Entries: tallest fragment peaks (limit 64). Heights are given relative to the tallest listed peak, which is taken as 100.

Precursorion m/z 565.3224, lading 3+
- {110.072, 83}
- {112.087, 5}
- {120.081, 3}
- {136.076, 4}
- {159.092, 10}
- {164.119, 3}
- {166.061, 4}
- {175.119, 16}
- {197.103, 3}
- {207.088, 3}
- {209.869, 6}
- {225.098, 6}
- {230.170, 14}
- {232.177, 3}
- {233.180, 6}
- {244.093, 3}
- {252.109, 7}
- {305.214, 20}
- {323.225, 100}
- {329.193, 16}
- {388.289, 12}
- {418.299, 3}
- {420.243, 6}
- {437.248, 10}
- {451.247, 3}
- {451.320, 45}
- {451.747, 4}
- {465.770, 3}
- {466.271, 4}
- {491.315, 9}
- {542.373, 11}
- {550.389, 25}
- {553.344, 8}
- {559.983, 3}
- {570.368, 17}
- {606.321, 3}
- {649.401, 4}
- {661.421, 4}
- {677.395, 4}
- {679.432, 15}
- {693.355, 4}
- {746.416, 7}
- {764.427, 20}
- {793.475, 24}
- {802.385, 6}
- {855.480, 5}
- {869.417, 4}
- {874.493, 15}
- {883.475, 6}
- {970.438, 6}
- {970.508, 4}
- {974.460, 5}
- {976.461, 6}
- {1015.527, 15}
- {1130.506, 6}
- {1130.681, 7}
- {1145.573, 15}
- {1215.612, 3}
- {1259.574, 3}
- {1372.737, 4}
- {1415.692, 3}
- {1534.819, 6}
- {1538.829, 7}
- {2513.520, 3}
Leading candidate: (+304.21)-VSWSHNEVK(+304.21)
Confidence in the match: firm, 99%
Alternative assignments: none found
Protein: Myomesin-1 (LOC103059929, A0A9F2WCQ1); Residues: 92-100; Protein's organism: Python bivittatus; Precursor neutral mass: 1692.945 Da; Order not fixed by the main ion series: V1-S2
Assigned peaks:
110.07 immonium H
451.32 y1
550.39 y2
793.48 y4
305.21 tag ion
764.43 b4
679.43 y3
1015.53 b6
159.09 immonium W
491.32 b2
746.42 b4-H2O
883.48 b5-H2O
661.42 y3-H2O
649.40 a3
677.40 b3
451.25 b5++
465.77 y5++

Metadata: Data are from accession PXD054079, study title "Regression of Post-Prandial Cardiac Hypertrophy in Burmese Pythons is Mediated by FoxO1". Biological source: Python bivittatus. The enzyme used for digestion was trypsin. Spectra from Q Exactive HF-X. Fragments with a clear isotope pattern were recalculated as singly charged ions.